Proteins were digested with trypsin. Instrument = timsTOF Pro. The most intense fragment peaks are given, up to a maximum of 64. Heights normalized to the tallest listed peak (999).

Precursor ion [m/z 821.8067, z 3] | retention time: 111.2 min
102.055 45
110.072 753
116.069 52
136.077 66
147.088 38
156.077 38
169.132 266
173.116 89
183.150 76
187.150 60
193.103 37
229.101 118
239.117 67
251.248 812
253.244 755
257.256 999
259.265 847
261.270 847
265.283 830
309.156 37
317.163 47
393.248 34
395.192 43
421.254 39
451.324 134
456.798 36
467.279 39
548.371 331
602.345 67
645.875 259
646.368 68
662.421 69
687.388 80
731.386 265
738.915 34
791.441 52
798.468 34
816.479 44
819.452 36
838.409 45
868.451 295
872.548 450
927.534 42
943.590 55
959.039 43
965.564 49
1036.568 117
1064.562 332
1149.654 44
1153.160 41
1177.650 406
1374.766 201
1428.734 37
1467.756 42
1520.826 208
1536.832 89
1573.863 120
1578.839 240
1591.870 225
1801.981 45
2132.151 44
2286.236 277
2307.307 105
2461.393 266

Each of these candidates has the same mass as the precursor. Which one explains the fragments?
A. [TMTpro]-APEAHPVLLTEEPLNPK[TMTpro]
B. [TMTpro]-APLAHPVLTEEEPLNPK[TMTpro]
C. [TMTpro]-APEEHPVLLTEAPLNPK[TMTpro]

Option C, [TMTpro]-APEEHPVLLTEAPLNPK[TMTpro]. Tally of matched b and y ions: 7 for A, 6 for B and 14 for C.

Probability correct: 0.99
Peak labels: 102.055 (immonium E) | 110.072 (immonium H) | 451.324 (y1+) | 548.371 (y2+) | 602.345 (b3+) | 645.875 (b9++) | 662.421 (y3+) | 687.388 (b10-H2O++) | 731.386 (b4+) | 868.451 (b5+) | 872.548 (y5+) | 943.590 (y6+) | 1036.568 (a7+) | 1064.562 (b7+) | 1149.654 (a8+) | 1177.650 (b8+) | 1520.826 (b11+) | 1573.863 (b12-H2O+) | 1591.870 (b12+) | 1801.981 (b14+)